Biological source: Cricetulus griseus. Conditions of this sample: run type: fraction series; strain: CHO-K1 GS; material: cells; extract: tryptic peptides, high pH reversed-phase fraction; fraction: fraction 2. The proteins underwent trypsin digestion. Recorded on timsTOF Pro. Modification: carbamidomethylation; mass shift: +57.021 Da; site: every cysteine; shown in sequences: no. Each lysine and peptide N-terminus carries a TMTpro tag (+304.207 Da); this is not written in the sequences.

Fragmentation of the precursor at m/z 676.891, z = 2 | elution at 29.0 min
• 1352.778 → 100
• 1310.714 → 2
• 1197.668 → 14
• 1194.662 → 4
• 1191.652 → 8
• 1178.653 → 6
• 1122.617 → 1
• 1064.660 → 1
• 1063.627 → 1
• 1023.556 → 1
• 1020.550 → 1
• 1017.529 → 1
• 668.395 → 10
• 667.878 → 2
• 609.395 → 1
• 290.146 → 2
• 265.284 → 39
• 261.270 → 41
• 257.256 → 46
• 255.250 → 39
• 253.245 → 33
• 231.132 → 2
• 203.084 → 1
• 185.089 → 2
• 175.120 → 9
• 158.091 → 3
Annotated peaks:
mz,ion
175.12,y1
290.15,y2
1063.63,b5
1178.65,b6
158.09,y1-17
667.88,prec-18^2+
1352.78,prec
Sequences that fit: {"KGGPDDR": "strong"}
Modified residues: only the fixed ones
Intensity explained: 33%
Bond coverage: 2 of 6